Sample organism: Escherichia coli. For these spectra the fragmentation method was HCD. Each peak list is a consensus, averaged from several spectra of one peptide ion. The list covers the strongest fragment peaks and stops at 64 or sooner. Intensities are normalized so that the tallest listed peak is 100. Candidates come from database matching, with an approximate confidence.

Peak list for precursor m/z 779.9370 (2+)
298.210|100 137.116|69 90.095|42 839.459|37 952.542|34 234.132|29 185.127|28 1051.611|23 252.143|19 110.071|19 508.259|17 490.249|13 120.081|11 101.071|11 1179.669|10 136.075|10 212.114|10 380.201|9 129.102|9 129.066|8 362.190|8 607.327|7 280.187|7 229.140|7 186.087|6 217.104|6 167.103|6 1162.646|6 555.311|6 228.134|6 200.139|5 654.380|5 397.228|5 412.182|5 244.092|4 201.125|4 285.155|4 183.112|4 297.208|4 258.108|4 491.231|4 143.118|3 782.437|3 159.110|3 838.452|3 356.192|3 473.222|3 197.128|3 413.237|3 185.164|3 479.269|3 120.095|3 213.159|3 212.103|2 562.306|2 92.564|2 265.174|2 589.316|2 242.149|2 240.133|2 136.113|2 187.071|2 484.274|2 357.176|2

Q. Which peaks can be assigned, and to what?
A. y1 = 185.127 | y2 = 298.210 | y3 = 413.237 | y4 = 484.274 | y5 = 555.311 | y6 = 654.380 | y7 = 782.437 | y8 = 839.459 | y9 = 952.542 | y10 = 1051.611 | y11 = 1179.669 | b2 = 129.066 | b3 = 244.092 | b4 = 380.201 | b5 = 508.259 | b6 = 607.327 | y11-NH3 = 1162.646 | b4-H2O = 362.190 | b5-H2O = 490.249 | b5-NH3 = 491.231 | b6-H2O = 589.316 | a2 = 101.071 | internal VI-CO = 185.164 | internal GQ = 186.087 | internal AD = 187.071 | internal QV-CO = 200.139 | internal VI = 213.159 | internal QV = 228.134 | internal VAA = 242.149 | internal DK[Label:13C(6)15N(2)] = 252.143 | internal AAD = 258.108 | internal K[Label:13C(6)15N(2)]Q = 265.174 | internal GQV = 285.155 | internal GQVA = 356.192 | internal VAAD = 357.176 | internal DK[Label:13C(6)15N(2)]QV = 479.269

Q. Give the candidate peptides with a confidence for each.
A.
1. GADK[Label:13C(6)15N(2)]QVIGQVAADLR[Label:13C(6)15N(4)] - almost certain, 99%